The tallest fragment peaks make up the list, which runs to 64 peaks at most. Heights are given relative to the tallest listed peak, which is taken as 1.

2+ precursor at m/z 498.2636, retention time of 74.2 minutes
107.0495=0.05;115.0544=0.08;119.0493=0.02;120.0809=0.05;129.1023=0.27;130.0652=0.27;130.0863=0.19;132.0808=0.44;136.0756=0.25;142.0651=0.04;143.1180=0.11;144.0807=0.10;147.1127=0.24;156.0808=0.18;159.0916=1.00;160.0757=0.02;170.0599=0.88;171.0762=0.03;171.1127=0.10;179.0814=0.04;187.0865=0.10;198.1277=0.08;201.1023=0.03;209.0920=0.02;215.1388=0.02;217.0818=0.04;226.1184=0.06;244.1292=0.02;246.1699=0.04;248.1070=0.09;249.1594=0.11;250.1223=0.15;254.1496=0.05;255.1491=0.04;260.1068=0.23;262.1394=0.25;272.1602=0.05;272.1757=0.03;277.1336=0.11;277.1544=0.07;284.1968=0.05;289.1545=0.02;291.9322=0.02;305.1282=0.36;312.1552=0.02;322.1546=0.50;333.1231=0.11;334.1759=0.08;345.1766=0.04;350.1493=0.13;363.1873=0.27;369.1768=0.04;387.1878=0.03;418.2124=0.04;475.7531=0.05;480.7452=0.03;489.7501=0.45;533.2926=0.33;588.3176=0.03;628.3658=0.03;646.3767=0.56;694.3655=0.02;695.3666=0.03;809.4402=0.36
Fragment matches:
| m/z | ion |
|---|---|
| 147.1127 | y1 +K |
| 262.1394 | y2 +D |
| 363.1873 | y3 +T |
| 533.2926 | y5 +GL |
| 646.3767 | y6 +L |
| 809.4402 | y7 +Y |
| 350.1493 | b2 +WY |
| 129.1023 | y1-H2O |
| 130.0863 | y1-NH3 |
| 244.1292 | y2-H2O |
| 345.1766 | y3-H2O |
| 628.3658 | y6-H2O |
| 322.1546 | a2 |
| 489.7501 | precursor-NH3^2 |
| 143.1180 | int. LG-CO |
| 171.1127 | int. LG |
| 215.1388 | int. LT |
| 217.0818 | int. TD |
| 249.1594 | int. YL-CO |
| 254.1496 | int. GLT-H2O |
| 272.1602 | int. GLT |
| 277.1544 | int. YL |
| 284.1968 | int. LGL |
| 334.1759 | int. YLG |
| 387.1878 | int. GLTD |
| 136.0756 | imm. Y |
| 159.0916 | imm. W |
Candidates, best first:
  WYLGLTDK: high, 99%
Modified residues: none | Calculated monoisotopic mass: 994.5124 Da | Measured neutral mass: 994.513 Da

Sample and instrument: Source organism: Brugia malayi. Recorded for this sample: material: whole worms; time: adult female; treatment: PNGase F deglycosylation in 18O water; extract: total tryptic peptides (no enrichment). The proteins underwent trypsin digestion. Acquired on Q Exactive with HCD.